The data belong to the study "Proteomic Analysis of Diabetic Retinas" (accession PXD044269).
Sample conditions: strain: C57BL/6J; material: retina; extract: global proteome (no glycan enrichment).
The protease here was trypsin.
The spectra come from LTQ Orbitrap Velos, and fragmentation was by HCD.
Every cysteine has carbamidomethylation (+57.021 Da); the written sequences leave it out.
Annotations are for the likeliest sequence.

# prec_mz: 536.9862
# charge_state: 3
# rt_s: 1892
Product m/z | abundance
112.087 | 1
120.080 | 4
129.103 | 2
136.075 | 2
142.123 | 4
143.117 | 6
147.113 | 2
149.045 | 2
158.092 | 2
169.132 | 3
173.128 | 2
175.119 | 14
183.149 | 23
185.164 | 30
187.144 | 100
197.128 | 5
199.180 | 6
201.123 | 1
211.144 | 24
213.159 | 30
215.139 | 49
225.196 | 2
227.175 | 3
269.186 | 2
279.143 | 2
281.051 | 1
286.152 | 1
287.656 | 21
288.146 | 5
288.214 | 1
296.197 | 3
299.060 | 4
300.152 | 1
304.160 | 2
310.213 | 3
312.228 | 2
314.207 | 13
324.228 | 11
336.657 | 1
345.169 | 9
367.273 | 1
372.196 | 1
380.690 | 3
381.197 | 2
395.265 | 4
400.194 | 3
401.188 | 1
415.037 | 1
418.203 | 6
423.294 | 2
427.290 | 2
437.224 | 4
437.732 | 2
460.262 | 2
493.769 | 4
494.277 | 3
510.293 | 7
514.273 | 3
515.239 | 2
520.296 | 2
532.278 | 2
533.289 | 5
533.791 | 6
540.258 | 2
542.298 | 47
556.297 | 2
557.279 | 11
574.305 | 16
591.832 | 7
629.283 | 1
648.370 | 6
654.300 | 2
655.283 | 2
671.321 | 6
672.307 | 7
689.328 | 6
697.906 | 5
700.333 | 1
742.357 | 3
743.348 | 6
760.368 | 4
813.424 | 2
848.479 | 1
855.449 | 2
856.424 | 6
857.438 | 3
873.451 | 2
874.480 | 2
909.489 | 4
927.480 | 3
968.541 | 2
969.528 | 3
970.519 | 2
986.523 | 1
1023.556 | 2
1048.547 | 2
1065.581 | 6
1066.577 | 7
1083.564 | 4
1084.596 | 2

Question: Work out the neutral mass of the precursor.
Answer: 1607.937 Da, which is the difference m/z − 1.00728 multiplied by 3.

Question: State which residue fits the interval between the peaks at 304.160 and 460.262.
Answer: The spacing of 156.102 matches arginine (R), whose residue mass is 156.101.

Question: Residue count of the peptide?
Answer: The peptide has 14 residues.

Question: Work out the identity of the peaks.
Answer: 112.087 -> immonium R-NH3; 158.092 -> y1-NH3; 175.119 -> y1; 183.149 -> internal-PL-CO; 185.164 -> internal-LV-CO; 187.144 -> a2; 197.128 -> b2-H2O; 199.180 -> internal-LL-CO; 211.144 -> internal-PL; 213.159 -> internal-LV; 215.139 -> b2; 227.175 -> internal-LL; 279.143 -> y4-NH3²⁺; 286.152 -> y2-H2O; 287.656 -> y4²⁺; 296.197 -> b3-H2O; 300.152 -> internal-LAN(+0.98); 304.160 -> y2; 310.213 -> internal-LVP; 312.228 -> internal-VLV; 314.207 -> b3; 324.228 -> internal-PLL; 336.657 -> y5-NH3²⁺; 345.169 -> y5²⁺; 380.690 -> y6²⁺; 395.265 -> internal-PLLA; 400.194 -> internal-NRE; 423.294 -> internal-LVPL; 427.290 -> b4; 460.262 -> y3; 493.769 -> y8²⁺; 510.293 -> internal-PLLAN(+0.98); 533.289 -> y9-H2O²⁺; 542.298 -> y9²⁺; 556.297 -> y4-H2O; 557.279 -> y4-NH3; 574.305 -> y4; 591.832 -> y10²⁺; 648.370 -> y11²⁺; 671.321 -> y5-H2O; 672.307 -> y5-NH3; 689.328 -> y5; 697.906 -> y12²⁺; 742.357 -> y6-H2O; 743.348 -> y6-NH3; 760.368 -> y6; 855.449 -> y7-H2O; 856.424 -> y7-NH3; 873.451 -> y7; 1065.581 -> y9-H2O; 1066.577 -> y9-H2O M+1

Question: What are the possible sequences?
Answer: TLVLVPLLAN(+0.98)NRER (very strong)

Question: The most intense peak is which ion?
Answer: m/z 187.144 represents a2, namely the first 2 residues (TL), charge 1+, minus CO.

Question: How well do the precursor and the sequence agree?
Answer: That is an error of +0.5 ppm, since the calculated m/z is 536.9859.

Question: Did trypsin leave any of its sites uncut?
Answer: n = 1; after R12.

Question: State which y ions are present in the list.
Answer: y1, y2, y3, y4, y5, y6, y7, y8, y9, y10, y11 and y12.